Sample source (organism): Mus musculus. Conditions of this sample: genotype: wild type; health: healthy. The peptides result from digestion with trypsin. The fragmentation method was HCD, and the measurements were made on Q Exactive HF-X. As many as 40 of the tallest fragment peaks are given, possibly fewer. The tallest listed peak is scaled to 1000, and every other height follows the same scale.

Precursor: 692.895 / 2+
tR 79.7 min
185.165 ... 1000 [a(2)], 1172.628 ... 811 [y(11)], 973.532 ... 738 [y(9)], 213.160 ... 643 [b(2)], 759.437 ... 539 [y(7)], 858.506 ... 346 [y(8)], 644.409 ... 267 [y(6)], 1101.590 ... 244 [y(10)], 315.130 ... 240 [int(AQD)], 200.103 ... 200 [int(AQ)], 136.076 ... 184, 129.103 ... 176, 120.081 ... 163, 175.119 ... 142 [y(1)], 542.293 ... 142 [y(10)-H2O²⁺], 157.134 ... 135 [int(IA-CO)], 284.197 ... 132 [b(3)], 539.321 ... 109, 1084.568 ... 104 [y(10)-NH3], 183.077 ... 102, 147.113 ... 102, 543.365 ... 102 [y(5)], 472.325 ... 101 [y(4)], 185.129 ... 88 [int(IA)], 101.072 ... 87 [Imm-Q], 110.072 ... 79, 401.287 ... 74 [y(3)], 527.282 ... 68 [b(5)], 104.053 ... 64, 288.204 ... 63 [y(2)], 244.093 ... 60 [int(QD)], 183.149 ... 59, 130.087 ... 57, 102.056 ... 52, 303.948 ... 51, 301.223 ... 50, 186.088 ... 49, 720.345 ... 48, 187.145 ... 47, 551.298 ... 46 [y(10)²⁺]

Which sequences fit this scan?
VIAQDVDTAALLR
Confidence: confident, 99%

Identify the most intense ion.
m/z 185.165 is identified as a(2), representing the first 2 residues (VI), charge 1+, minus CO.

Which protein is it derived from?
Cadherin-related family member 2 (Cdhr2, E9Q7P9), residues 830 to 842.

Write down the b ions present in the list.
b2, b3 and b5.

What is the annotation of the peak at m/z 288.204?
m/z 288.204 is assigned as y(2), that is, the last 2 residues (LR), charge 1+.